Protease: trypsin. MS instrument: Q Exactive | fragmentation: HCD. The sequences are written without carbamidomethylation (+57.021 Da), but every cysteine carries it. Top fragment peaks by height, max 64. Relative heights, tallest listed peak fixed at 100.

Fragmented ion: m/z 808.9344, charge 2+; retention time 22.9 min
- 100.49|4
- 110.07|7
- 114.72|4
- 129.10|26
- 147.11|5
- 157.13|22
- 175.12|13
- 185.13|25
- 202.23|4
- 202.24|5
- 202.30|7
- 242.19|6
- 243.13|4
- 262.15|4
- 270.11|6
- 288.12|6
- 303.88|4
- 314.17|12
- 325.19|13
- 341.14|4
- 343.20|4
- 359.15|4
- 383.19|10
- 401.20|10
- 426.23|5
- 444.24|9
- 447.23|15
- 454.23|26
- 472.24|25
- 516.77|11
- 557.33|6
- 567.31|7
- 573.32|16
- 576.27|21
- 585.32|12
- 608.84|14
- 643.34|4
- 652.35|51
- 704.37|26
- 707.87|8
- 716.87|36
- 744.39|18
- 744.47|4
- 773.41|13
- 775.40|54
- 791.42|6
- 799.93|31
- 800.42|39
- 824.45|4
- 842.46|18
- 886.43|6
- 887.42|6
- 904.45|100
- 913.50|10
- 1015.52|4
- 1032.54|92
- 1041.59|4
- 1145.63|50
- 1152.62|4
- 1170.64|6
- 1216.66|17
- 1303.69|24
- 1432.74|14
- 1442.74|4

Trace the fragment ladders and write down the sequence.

The precursor at m/z 808.9344 with charge 2+ has a neutral mass of 1615.854 Da.

y series, C-terminal residue first, counted from water plus a proton (19.018):
y1 175.12: +156.10 = R
y2 262.15: +87.03 = S
y4 447.23: +185.08 = a gap consistent with A + N, or G + Q
y5 576.27: +129.04 = E
y6 704.37: +128.10 = K
y7 775.40: +71.03 = A
y8 904.45: +129.05 = E
y9 1032.54: +128.09 = K
y10 1145.63: +113.09 = L/I
y11 1216.66: +71.03 = A
y12 1303.69: +87.03 = S
y13 1432.74: +129.05 = E
The whole peptide (MH+) lies 184.12 above the last y ion, matching a gap consistent with A + L/I

b series from the N-terminal end, starting value H+ (1.007):
b2 185.13: +184.12 = a gap consistent with A + L/I
b3 314.17: +129.04 = E
b4 401.20: +87.03 = S
b5 472.24: +71.04 = A
b6 585.32: +113.08 = L/I
b8 842.46: +257.14 = a gap consistent with E + K, or R + T
b9 913.50: +71.04 = A
b10 1041.59: +128.09 = K
b11 1170.64: +129.05 = E
b(n) 1442.74: +272.10 = a gap, left open
MH+ less water exceeds the last b ion by 156.11, corresponding to R

Sequence with mass gaps: [gap 184.12]ESALKEAKE[gap 185.08]SR. I and L are not distinguished.

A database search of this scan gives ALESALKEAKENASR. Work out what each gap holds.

AL weighs 184.121, for the gap of 184.12.
NA weighs 185.080, for the gap of 185.08.
The whole peptide comes to 1615.853 Da, against 1615.854 measured.

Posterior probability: 99%
Marked peaks: 175.12 -> y1 | 262.15 -> y2 | 447.23 -> y4 | 576.27 -> y5 | 704.37 -> y6 | 775.40 -> y7 | 904.45 -> y8 | 1032.54 -> y9 | 516.77 -> y9^2 | 1145.63 -> y10 | 573.32 -> y10^2 | 1216.66 -> y11 | 608.84 -> y11^2 | 1303.69 -> y12 | 652.35 -> y12^2 | 1432.74 -> y13 | 716.87 -> y13^2 | 773.41 -> y14^2 | 185.13 -> b2 | 314.17 -> b3 | 401.20 -> b4 | 472.24 -> b5 | 585.32 -> b6 | 842.46 -> b8 | 913.50 -> b9 | 1041.59 -> b10 | 1170.64 -> b11 | 1442.74 -> b14 | 886.43 -> y8-H2O | 887.42 -> y8-NH3 | 1015.52 -> y9-NH3 | 643.34 -> y12-H2O^2 | 707.87 -> y13-H2O^2 | 383.19 -> b4-H2O | 454.23 -> b5-H2O | 567.31 -> b6-H2O | 824.45 -> b8-H2O | 1152.62 -> b11-H2O | 157.13 -> a2 | 444.24 -> a5 | 557.33 -> a6 | 799.93 -> precursor-H2O^2 | 800.42 -> precursor-NH3^2 | 242.19 -> internal LK | 243.13 -> internal LE | 270.11 -> internal ESA-H2O | 288.12 -> internal ESA